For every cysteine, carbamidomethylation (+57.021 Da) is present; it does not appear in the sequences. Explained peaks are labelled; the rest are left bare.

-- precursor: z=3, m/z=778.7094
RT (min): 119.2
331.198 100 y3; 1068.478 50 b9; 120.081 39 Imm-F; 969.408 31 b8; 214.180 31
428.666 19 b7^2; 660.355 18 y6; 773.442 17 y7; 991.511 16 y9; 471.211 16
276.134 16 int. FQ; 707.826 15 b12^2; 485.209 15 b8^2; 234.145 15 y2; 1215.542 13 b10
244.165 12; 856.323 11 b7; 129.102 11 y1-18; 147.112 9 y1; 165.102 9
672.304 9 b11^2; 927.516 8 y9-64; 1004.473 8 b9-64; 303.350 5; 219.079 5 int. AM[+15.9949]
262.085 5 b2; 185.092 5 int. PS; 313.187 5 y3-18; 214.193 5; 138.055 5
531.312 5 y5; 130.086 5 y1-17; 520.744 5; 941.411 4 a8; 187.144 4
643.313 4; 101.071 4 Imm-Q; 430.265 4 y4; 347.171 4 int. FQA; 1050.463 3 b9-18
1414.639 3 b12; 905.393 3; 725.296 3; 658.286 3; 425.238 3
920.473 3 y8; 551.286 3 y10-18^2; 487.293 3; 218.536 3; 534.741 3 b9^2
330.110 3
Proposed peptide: M[+15.9949]NNLDHDLVFQAM[+15.9949]IETVPSK [almost certain]
PTMs: oxidation on M1 and oxidation on M13
Chemical formula: C100H160N26O34S2
Calculated monoisotopic mass: 2333.1032 Da
Error: +1.4 ppm
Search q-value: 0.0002
Measured neutral mass: 2333.106 Da
Residues whose order the peaks leave open: M1-N2, N3-D7

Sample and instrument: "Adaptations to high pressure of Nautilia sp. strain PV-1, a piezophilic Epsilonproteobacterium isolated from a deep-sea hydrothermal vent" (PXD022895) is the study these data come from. Source organism: Nautilia sp. PV-1. Sample details: strain: PV-1; material: cells; genome: NZ_CP026530. Digested with trypsin. Spectra were acquired on Q Exactive HF.